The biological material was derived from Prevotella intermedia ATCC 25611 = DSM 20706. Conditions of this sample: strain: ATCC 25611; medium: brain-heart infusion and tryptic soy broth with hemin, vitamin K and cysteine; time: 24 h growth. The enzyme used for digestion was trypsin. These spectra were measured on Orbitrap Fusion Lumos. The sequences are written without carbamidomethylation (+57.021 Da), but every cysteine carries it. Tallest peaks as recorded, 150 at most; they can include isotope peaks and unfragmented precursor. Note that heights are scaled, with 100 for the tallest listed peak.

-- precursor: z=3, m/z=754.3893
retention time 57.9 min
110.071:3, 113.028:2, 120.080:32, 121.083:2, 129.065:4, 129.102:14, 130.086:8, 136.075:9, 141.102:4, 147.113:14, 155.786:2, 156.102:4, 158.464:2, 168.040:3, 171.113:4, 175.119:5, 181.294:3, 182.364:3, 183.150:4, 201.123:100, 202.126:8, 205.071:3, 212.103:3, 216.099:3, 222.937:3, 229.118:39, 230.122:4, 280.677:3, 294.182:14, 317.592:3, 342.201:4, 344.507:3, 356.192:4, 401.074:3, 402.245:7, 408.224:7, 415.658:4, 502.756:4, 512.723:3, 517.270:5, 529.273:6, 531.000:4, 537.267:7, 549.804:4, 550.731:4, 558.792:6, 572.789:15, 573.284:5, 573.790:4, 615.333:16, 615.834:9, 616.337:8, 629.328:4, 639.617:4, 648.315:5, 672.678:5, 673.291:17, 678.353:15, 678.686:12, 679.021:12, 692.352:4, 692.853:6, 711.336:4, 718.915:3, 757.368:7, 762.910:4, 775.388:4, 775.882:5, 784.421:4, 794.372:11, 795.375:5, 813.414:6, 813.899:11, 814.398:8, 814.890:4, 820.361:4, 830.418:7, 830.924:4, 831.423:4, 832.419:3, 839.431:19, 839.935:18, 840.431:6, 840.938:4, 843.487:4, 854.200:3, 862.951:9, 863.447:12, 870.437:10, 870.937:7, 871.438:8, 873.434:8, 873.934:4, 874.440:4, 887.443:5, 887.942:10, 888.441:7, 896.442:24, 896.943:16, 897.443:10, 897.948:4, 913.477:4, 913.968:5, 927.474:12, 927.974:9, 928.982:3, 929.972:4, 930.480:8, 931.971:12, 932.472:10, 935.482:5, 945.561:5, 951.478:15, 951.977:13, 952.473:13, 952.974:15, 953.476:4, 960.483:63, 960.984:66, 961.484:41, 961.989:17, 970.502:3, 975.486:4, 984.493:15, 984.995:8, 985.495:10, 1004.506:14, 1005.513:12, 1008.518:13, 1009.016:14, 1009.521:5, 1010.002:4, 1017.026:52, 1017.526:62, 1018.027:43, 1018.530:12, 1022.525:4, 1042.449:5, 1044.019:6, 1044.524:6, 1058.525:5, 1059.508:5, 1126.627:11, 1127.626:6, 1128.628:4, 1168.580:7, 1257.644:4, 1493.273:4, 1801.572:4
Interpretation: no confident match
Precursor neutral mass: 2260.146 Da